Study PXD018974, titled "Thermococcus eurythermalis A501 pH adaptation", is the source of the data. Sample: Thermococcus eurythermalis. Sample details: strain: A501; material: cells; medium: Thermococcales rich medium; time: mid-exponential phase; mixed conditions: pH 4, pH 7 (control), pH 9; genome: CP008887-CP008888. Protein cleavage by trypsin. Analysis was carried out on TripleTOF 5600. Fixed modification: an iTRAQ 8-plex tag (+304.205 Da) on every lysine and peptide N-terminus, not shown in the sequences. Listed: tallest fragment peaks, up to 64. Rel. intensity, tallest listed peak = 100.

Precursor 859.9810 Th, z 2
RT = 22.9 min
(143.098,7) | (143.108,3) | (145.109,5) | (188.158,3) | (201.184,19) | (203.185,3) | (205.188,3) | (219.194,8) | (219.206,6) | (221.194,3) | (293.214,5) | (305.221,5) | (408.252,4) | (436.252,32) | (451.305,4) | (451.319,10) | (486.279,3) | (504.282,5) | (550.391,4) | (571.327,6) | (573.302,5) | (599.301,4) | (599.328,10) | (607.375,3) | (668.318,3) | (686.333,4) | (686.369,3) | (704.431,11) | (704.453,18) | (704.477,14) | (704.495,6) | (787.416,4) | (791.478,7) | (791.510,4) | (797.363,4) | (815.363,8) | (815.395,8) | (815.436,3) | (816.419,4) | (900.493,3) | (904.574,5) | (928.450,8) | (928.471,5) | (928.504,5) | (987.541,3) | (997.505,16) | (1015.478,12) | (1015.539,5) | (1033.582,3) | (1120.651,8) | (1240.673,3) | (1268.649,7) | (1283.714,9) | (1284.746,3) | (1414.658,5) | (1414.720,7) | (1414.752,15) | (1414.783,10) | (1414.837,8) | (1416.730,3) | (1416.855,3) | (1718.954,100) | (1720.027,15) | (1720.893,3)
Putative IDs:
  MYSELSPGVK | 0.99
Molecular formula: C63[13C]14H127N17[15N]2O22S | Monoisotopic mass: 1717.9534 Da | Error: -3.5 ppm | Share of listed intensity explained: 52% | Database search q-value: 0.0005 | Observed mass: 1717.947 Da
Fragment assignments:
451.319,y1
550.391,y2
704.453,y4
791.478,y5
904.574,y6
1033.582,y7
1120.651,y8
1283.714,y9
436.252,b1
599.328,b2
686.333,b3
815.395,b4
928.471,b5
1015.478,b6
1268.649,b9
668.318,b3-H2O
797.363,b4-H2O
997.505,b6-H2O
408.252,a1
571.327,a2
1718.954,prec